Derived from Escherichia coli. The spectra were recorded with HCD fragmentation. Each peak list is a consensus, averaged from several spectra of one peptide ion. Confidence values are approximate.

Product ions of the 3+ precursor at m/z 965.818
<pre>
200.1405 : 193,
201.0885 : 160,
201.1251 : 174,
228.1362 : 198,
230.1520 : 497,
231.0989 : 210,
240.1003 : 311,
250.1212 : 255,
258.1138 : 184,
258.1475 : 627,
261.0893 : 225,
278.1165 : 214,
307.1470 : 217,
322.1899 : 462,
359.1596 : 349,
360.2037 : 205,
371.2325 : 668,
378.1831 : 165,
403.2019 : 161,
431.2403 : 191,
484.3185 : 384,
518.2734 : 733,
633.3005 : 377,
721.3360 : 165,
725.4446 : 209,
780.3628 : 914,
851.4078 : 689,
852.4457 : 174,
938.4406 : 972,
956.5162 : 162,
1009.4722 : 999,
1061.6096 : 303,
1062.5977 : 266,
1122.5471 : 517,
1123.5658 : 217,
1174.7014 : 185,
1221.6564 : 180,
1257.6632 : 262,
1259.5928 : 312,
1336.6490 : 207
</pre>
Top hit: AM[Oxidation]IVDSSALTEQVVVDVLASAFDSAGQR (fairly high)
Elemental formula: C123H203N33O45S; Calculated monoisotopic mass: 2894.4332 Da; Intensity explained: 60%; Bonds covered: 11 of 27; Order not shown by the fragments: A1-V4, D5-S6, S7-V15, F22-D23, S24-A25, G26-R28
Peak identities: 1009.4722 = y_10, 938.4406 = y_9, 780.3628 = y_7, 518.2734 = y_5, 851.4078 = y_8, 371.2325 = internal VLAS, 1122.5471 = y_11, 633.3005 = b_6, 359.1596 = internal TEQ, 240.1003 = internal EQ-H2O, 1123.5658 = y_22-NH3^2, 231.0989 = internal TE, 1336.6490 = y_13, 360.2037 = y_3, 228.1362 = internal QV, 200.1405 = internal QV-CO, 431.2403 = b_4, 258.1138 = internal EQ, 1221.6564 = y_12